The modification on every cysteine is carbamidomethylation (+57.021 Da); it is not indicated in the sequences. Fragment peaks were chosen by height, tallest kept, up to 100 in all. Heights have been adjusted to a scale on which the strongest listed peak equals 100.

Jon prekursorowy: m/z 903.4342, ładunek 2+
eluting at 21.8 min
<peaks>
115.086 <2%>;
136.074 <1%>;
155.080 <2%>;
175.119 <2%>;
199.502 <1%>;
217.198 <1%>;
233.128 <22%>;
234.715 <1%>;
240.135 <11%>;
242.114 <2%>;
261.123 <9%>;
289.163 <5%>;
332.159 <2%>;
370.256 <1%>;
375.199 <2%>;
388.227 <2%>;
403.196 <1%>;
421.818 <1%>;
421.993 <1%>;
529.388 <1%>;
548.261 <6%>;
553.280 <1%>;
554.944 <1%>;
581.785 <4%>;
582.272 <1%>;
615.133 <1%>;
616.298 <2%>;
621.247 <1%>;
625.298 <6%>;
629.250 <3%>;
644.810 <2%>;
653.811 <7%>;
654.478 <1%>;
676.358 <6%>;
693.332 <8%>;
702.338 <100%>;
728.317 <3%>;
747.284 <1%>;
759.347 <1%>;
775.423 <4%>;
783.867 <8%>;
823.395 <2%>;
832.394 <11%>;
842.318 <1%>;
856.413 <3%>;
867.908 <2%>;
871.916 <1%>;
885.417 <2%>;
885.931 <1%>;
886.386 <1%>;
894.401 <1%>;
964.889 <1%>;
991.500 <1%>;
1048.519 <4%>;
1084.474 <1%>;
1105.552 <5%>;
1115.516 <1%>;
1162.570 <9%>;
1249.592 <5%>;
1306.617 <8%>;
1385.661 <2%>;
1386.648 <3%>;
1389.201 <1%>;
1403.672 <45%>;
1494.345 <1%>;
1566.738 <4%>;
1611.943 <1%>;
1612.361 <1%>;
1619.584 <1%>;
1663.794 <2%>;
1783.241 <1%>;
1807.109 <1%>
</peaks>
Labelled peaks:
115.086	a(2)+
136.074	imm(Y)
155.080	PG internal
175.119	y(1)+
233.128	PY-CO internal
240.135	b(3)+
242.114	PGS internal
261.123	PY internal
289.163	y(3)+
332.159	APY internal
375.199	a(4)+
388.227	y(4)+
403.196	b(4)+
548.261	y(5)+
553.280	y(11)++
581.785	y(12)++
616.298	y(13)-H2O++
625.298	y(13)++
644.810	y(14)-H2O++
653.811	y(14)++
676.358	y(6)+
693.332	y(15)-H2O++
702.338	y(15)++
759.347	b(16)++
775.423	y(7)+
783.867	y(16)++
823.395	y(17)-H2O++
832.394	y(17)++
867.908	y(18)++
991.500	y(9)+
1048.519	y(10)+
1105.552	y(11)+
1162.570	y(12)+
1249.592	y(13)+
1306.617	y(14)+
1385.661	y(15)-H2O+
1386.648	y(15)-NH3+
1403.672	y(15)+
1566.738	y(16)+
1663.794	y(17)+
Assignment: AAPYPGSGGGSEVKCVGGR, firm
Chemical formula: C75H120N24O26S | Calculated mass: 1804.8526 Da | Error: +0.7 ppm | Bond coverage: 16 of 18 | Stretches of unproven order: S11-E12

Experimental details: The sample: run type: standard. Fragmentation was done with HCD. Sample: chemically synthesised peptides.